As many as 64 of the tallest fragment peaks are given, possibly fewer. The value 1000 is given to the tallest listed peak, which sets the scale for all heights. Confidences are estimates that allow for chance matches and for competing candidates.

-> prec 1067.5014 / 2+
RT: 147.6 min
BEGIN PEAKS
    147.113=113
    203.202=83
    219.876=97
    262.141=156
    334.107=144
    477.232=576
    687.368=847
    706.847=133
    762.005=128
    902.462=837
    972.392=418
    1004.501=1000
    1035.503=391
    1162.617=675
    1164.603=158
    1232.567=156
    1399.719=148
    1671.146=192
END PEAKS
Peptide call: M(+15.99)EGLEC(+57.02)HVFIGGTPLSQDK (fairly high)
Modifications: oxidation on M1 and carbamidomethylation on C6
Molecular formula: C91H144N24O31S2
Monoisotopic mass: 2132.9871 Da
Matched intensity: 66%
Measured neutral mass: 2132.988 Da
Residues the ladder does not order: M1-G3, L4-V8, F9-I10, G11-T13, P14-L15, S16-Q17
Fragment annotation:
BEGIN PEAKS
    147.113=113 <y1>
    203.202=83 <unassigned>
    219.876=97 <unassigned>
    262.141=156 <y2>
    334.107=144 <b3>
    477.232=576 <y4>
    687.368=847 <y6>
    706.847=133 <unassigned>
    762.005=128 <unassigned>
    902.462=837 <y9>
    972.392=418 <b8>
    1004.501=1000 <unassigned>
    1035.503=391 <precursor-CH4SO^2>
    1162.617=675 <y11>
    1164.603=158 <unassigned>
    1232.567=156 <unassigned>
    1399.719=148 <unassigned>
    1671.146=192 <unassigned>
END PEAKS

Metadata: Sample: Homo sapiens. Experimental condition: strain: HEK293T; material: cells; method: Q Exactive, data-dependent MS/MS. Digestion: trypsin. MS2 fragmentation method: HCD.